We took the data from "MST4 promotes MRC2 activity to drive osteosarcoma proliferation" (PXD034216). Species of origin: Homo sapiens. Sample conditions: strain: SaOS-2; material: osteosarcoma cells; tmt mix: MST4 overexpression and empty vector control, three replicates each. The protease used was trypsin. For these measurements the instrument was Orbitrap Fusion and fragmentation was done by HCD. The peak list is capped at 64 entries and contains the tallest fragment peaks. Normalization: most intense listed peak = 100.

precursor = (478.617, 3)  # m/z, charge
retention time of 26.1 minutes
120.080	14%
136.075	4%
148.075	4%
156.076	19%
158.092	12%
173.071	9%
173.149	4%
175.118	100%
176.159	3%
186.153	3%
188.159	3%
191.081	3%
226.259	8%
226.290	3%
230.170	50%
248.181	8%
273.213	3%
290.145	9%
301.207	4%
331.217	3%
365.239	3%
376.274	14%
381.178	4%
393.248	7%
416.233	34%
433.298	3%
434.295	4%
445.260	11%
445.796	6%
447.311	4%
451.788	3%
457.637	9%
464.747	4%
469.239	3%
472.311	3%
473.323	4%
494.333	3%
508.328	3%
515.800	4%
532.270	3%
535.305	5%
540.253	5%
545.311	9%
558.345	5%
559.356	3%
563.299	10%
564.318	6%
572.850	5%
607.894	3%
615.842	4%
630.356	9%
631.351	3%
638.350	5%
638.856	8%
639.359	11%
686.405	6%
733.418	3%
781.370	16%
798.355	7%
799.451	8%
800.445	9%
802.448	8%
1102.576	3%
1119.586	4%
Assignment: [+229.1629]-TVDK[+229.1629]LEDR, 0.99
Modified residues: a TMT 6/10/11-plex tag on the N-terminus and a TMT 6/10/11-plex tag on K4
Chemical formula: C56[13C]8H110N14[15N]2O20
Monoisotopic mass: 1432.8291 Da
Cleavages seen: 6 of 7
Measured neutral mass: 1432.829 Da
Assignments: y1-NH3 158.092, y1 175.118, intact tag 230.170, y2 290.145, b1 331.217, b4^2 451.788, b5^2 508.328, y4 532.270, b3 545.311, b6^2 572.850